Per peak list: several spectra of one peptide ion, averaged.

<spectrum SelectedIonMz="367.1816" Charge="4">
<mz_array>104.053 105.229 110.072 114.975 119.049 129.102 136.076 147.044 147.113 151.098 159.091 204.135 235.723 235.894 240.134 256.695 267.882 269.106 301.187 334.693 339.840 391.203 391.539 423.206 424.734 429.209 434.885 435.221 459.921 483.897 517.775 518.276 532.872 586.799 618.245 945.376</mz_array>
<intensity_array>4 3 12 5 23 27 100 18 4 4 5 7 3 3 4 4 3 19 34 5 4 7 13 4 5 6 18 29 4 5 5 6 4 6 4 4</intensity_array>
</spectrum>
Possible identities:
1. YMHWYQQKPGK (almost certain)
Mods: none | Theoretical neutral mass: 1464.6972 Da | Backbone bonds with an ion: 7 of 10 | Order not fixed by the main ion series: Y5-K8
Peaks accounted for: 104.05 is M immonium; 110.07 is H immonium; 129.10 is y1-H2O; 136.08 is Y immonium; 147.11 is y1; 151.10 is y3++; 159.09 is W immonium; 204.14 is y2; 269.11 is MH internal; 301.19 is y3; 334.69 is y6-NH3++; 391.20 is y9+++; 424.73 is y7++; 434.89 is y10+++; 435.22 is y10+++ 13C; 517.78 is y8++; 518.28 is y8++ 13C; 618.25 is b4

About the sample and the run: Precursors were fragmented using HCD.